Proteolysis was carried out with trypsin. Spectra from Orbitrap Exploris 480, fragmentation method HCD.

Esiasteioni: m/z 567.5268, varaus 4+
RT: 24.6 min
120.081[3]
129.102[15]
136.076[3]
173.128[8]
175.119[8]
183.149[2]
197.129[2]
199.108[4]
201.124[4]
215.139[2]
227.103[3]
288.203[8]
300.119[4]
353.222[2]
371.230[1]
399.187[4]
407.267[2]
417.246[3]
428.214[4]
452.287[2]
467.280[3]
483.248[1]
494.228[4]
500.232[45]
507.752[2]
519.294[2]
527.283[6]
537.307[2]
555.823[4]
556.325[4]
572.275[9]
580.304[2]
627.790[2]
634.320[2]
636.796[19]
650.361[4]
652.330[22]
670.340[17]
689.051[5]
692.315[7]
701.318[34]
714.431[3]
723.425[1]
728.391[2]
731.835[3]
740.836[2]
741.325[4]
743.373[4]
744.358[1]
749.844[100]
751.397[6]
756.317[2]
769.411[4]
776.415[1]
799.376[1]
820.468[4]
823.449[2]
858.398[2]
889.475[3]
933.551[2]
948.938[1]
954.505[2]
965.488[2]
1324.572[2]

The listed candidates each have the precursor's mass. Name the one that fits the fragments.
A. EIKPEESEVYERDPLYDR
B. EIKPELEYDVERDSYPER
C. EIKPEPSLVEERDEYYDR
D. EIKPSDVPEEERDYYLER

Choice D, EIKPSDVPEEERDYYLER. A count of matched b and y ions gives 3 for A, 3 for B, 3 for C and 16 for D.

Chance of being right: 99%
Annotated peaks:
175.12 y1
417.25 y3
580.30 y4
743.37 y5
858.40 y6
507.75 y7(2+)
572.28 y8(2+)
636.80 y9(2+)
701.32 y10(2+)
749.84 y11(2+)
500.23 y11(3+)
799.38 y12(2+)
948.94 y15(2+)
371.23 b3
670.34 b6
769.41 b7
627.79 y9-H2O(2+)
692.32 y10-H2O(2+)
740.84 y11-H2O(2+)
741.33 y11-NH3(2+)
353.22 b3-H2O
537.31 b5-H2O
652.33 b6-H2O
751.40 b7-H2O
215.14 a2
197.13 int VP
199.11 int PE-CO
227.10 int PE
300.12 int PSD
399.19 int PSDV
428.21 int KPSD
756.32 int PEEERD
136.08 imm(Y)